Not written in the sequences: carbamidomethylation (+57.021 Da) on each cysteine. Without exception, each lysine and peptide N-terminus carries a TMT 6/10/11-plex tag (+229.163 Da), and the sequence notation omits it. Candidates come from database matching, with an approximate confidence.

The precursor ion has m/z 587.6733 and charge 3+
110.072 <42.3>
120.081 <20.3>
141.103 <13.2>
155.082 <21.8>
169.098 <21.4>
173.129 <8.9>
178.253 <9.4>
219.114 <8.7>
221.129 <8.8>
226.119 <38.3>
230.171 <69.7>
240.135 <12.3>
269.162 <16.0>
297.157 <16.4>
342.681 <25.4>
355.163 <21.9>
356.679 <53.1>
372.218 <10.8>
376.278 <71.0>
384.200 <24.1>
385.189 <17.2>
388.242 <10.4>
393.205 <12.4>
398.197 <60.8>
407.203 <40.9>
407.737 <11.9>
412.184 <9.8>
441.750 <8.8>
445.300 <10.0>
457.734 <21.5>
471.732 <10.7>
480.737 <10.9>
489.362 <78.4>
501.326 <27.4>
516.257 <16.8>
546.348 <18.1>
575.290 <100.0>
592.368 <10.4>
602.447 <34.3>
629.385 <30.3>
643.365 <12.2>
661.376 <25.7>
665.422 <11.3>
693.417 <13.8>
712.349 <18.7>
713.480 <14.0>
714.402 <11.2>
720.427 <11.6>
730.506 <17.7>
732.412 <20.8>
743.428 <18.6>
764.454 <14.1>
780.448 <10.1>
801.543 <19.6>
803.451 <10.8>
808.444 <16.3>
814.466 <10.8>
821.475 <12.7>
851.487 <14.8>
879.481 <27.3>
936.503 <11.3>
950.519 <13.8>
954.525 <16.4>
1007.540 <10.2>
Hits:
* ETDHTFAQIIK | near certain, 99%
Elemental formula: C74[13C]8H131N17[15N]2O23
Precursor error: +6.0 ppm
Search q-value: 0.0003
Source protein: Methyl-accepting chemotaxis sensory transducer with Cache sensor (Dhaf_3311, B8G2H9)
Position in protein: 596-606
Neutral mass: 1759.998 Da
Order not shown by the fragments: E1-D3
Peaks accounted for: 575.290 = b3; 489.362 = y2; 376.278 = y1; 230.171 = tag ion; 398.197 = b5-H2O^2; 356.679 = b4^2; 110.072 = Imm-H; 407.203 = b5^2; 602.447 = y3; 120.081 = Imm-F; 801.543 = y5; 712.349 = b4; 730.506 = y4; 516.257 = b7^2; 713.480 = y4-NH3; 480.737 = b6^2; 471.732 = b6-H2O^2; 219.114 = internal FA

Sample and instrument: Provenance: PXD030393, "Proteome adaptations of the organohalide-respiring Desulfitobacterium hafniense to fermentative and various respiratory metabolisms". The sample was sourced from Desulfitobacterium hafniense DCB-2. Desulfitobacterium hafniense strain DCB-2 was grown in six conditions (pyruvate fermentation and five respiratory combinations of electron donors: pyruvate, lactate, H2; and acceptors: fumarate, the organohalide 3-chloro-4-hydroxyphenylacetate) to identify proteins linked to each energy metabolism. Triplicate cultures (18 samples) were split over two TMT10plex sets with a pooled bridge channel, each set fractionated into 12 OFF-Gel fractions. Cleavage enzyme: trypsin. The mass spectrometer used was Orbitrap Fusion Lumos, with HCD as the fragmentation method.